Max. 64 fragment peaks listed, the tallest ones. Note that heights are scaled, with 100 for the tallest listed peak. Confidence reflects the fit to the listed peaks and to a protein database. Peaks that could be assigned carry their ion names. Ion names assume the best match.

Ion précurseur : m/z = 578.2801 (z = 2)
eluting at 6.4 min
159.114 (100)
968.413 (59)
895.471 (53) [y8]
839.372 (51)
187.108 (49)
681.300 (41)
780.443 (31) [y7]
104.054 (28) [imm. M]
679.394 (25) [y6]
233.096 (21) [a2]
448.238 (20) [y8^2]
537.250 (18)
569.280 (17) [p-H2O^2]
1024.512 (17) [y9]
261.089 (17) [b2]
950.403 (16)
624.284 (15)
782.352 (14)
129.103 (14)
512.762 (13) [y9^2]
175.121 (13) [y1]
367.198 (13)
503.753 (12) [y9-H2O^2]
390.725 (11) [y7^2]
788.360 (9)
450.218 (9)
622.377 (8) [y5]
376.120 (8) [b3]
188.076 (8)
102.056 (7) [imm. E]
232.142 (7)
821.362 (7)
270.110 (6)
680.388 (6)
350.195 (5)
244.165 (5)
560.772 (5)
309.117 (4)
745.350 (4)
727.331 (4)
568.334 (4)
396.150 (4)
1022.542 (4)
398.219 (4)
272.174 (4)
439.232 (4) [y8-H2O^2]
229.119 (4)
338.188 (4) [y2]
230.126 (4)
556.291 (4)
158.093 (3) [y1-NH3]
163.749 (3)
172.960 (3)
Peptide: MEDTGGKVYR, probability 99%
Modifications: none | Chemical formula: C48H78N14O17S | Precursor error: +5.7 ppm | Bond coverage: 7 of 9 | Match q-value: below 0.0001 | Source protein: Probable nicotinate-nucleotide adenylyltransferase (nadD, A0A8S0XUG5) | Location: 19-28 | Taxon: Acididesulfobacillus acetoxydans | Residues the ladder does not order: G6-V8
Likely also present: SVEGTGSSSMGR/2 at m/z 577.76, with 187.108: b2, 232.142: y2, 450.218: y4, 537.250: y5, 624.284: y6, 681.300: y7, 782.352: y8, 839.372: y9, 968.413: y10

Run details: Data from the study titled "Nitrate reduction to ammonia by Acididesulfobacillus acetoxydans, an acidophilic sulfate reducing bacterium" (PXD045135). Source species: Acididesulfobacillus acetoxydans. The protein sample was treated with trypsin for digestion. Spectra were recorded on Orbitrap Exploris 480 using HCD fragmentation.